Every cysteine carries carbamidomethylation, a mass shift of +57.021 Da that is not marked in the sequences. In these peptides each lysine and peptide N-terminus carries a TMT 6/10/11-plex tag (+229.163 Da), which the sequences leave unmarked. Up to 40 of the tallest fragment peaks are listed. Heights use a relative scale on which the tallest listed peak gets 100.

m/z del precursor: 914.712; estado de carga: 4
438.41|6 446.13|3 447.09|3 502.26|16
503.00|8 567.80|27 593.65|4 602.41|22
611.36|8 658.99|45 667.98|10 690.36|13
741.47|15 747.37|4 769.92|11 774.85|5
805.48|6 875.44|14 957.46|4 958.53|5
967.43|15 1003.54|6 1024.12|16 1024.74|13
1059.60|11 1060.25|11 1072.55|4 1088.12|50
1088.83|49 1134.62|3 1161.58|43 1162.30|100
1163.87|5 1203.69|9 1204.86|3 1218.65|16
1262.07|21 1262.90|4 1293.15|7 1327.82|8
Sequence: ESPFGQQMSIFGANPTEIAHLVDPLANQVCR
Chance of being right: 0.90
Mods: only the fixed ones
Share of listed intensity explained: 52%
Backbone bonds with an ion: 13 of 30
From protein: Succinate-semialdehyde dehydrogenase, mitochondrial (PAPYR_4398, A0ABQ8UMG2)
Protein's organism: Paratrimastix pyriformis
Stretches of unproven order: E1-S2, P3-F4, G5-Q6, P15-V22, P24-R31
Peaks accounted for: b6++ at 438.41, b2 at 446.13, b7++ at 502.26, b8++ at 567.80, b9++ at 611.36, b10++ at 667.98, b4 at 690.36, b11++ at 741.47, b12++ at 769.92, y21+++ at 774.85, b13++ at 805.48, b6 at 875.44, y8 at 957.46, y17++ at 967.43, b7 at 1003.54, y18++ at 1024.12, y19++ at 1059.60, y9 at 1072.55, y20++ at 1088.12, b8 at 1134.62, y21++ at 1161.58, b9-H2O at 1203.69, b9-H2O isotope at 1204.86, y23++ at 1262.07, b22++ at 1293.15

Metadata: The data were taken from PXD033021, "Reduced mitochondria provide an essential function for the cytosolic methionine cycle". The sample originates from Paratrimastix pyriformis. Sample conditions: material: cells; tmt channels: differential centrifugation subcellular fractions (LOPIT). Proteins were proteolysed with trypsin. Which instrument and fragmentation? Orbitrap Fusion and CID. Fragment tolerance: 0.5 m/z.